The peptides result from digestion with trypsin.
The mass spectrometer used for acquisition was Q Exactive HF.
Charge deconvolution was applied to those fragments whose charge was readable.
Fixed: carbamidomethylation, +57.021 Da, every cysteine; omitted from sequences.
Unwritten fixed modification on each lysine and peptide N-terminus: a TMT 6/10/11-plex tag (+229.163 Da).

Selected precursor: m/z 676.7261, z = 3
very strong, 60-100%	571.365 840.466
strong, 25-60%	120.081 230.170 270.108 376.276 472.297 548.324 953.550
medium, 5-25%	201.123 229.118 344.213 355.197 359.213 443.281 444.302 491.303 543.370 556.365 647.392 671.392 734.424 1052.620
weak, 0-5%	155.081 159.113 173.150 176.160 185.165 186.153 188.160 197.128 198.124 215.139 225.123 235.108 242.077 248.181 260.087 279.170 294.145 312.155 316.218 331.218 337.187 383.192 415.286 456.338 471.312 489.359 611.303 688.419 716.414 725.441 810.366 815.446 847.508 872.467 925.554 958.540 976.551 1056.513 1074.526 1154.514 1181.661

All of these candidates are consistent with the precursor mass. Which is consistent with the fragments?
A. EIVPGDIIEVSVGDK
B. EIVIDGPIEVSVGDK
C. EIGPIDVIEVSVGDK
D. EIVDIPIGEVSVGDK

Answer: A
How many b and y ions match? 11 for A, 9 for B, 8 for C and 8 for D.

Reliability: almost certain, 99%
Assignments: 840.466 [b6], 571.365 [b3], 548.324 [y3], 376.276 [y1], 953.550 [b7], 472.297 [b2], 270.108 [internal PGD], 230.170 [whole tag], 734.424 [y5], 647.392 [y4], 359.213 [b1], 491.303 [y2], 229.118 [internal DI], 543.370 [a3], 201.123 [internal DI-CO], 444.302 [a2], 197.128 [internal VP], 383.192 [internal PGDI], 331.218 [a1], 725.441 [b5], 716.414 [y5-H2O], 155.081 [internal PG], 925.554 [a7]